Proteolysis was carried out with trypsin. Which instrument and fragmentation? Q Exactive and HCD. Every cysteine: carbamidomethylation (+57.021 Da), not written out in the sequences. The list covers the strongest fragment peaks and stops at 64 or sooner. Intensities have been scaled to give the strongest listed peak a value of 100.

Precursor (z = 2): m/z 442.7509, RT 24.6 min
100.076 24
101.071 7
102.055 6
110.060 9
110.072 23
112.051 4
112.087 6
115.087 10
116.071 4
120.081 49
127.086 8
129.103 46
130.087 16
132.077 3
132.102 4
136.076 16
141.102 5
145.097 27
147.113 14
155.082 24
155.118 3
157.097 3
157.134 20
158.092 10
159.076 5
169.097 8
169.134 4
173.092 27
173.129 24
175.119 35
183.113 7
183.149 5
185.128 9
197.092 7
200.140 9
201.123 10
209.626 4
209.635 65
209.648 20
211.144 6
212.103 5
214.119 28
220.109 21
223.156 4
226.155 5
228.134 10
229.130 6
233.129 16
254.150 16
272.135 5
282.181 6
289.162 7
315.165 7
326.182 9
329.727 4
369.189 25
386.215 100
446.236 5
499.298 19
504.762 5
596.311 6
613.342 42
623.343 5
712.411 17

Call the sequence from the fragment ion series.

A neutral mass of 883.487 Da follows from the precursor at m/z 442.7509 with charge 2+.

In the y series, reading runs from the C-terminus and begins at water plus a proton (19.018):
y1 175.119: +156.101 = R
y? 289.162: +114.043 = tentatively N, or G + G
y? 386.215: +97.053 = P
y? 499.298: +113.083 = L/I
y? 613.342: +114.044 = N
y? 712.411: +99.069 = V
Delta mass, final y ion to intact peptide (MH+): 172.08 = perhaps A + T (order unknown)

Result: <172.08>VNLP<114.043>R, incomplete where a mass is shown. I and L are not distinguished.

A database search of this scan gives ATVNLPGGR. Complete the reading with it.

172.08 = AT (calculated 172.085)
114.043 = GG (calculated 114.043)
The whole peptide comes to 883.488 Da, against 883.487 measured.

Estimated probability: 0.99
Marked peaks:
y(1) 175.119
y(3) 289.162
y(4) 386.215
y(5) 499.298
y(6) 613.342
y(7) 712.411
b(2) 173.092
y(1)-NH3 158.092
y(3)-NH3 272.135
y(4)-NH3 369.189
y(6)-NH3 596.311
b(2)-H2O 155.082
b(3)-H2O 254.150
a(2) 145.097
internal PGG 212.103
internal TVN 315.165
immonium R-NH3 112.087